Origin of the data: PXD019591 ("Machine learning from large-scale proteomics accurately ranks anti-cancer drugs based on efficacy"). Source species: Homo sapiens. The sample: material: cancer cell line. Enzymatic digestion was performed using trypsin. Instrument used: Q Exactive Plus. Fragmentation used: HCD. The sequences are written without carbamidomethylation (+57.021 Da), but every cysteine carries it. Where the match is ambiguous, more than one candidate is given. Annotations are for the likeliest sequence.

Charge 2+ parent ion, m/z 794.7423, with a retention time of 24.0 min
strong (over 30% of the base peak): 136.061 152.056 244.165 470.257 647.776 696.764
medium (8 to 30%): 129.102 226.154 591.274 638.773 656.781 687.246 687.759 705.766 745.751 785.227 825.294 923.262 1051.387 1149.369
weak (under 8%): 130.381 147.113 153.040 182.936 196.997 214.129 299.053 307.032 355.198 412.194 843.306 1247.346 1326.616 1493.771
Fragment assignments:
y1-H2O	129.102
y1	147.113
b2	214.129
y2-H2O	226.154
y2	244.165
y3-H2O	355.198
b4-H3PO4	412.194
y4	470.257
b6-H3PO4	687.246
precursor-H3PO4++	745.751
b6	785.227
b10-H3PO4	1247.346
Top candidate: GRS[Phospho]ECDS[Phospho]S[Phospho]PEPK - fairly high
Calculated mass: 1587.4715 Da
Mass error: -0.9 ppm
Matched intensity: 33%
Bond coverage: 5 of 11
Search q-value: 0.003
Taxon: Homo sapiens
Measured neutral mass: 1587.470 Da